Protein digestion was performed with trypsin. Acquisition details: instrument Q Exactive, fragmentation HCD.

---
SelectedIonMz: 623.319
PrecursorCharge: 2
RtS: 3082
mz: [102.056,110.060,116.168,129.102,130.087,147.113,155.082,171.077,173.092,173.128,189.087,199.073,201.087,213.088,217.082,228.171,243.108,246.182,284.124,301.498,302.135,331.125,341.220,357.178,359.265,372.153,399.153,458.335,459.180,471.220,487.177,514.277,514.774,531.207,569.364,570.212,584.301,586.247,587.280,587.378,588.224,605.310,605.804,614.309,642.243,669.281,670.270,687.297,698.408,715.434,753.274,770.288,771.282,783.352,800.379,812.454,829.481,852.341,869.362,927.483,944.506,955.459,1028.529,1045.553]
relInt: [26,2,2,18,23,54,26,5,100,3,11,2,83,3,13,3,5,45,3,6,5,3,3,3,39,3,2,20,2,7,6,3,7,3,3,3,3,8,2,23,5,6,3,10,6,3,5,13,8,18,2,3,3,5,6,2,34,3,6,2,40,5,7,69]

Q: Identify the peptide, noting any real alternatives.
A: {"AETDNQEVIVK": "99%"}

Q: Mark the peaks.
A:
147.11: y1
246.18: y2
359.27: y3
458.34: y4
587.38: y5
715.43: y6
829.48: y7
944.51: y8
1045.55: y9
201.09: b2
302.14: b3
531.21: b5
129.10: y1-18
130.09: y1-17
228.17: y2-18
569.36: y5-18
698.41: y6-17
812.45: y7-17
927.48: y8-17
1028.53: y9-17
514.28: y9-18^2
284.12: b3-18
399.15: b4-18
642.24: b6-17
771.28: b7-17
869.36: b8-18
173.09: a2
189.09: internal-TD-28
199.07: internal-TD-18
217.08: internal-TD
243.11: internal-NQ
331.13: internal-TDN
357.18: internal-QEV
372.15: internal-NQE
471.22: internal-NQEV
487.18: internal-DNQE
102.06: Imm-E

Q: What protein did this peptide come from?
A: NADP-retinol dehydrogenase (RDH11, E1BTL3, Gallus gallus), residues 95 to 105.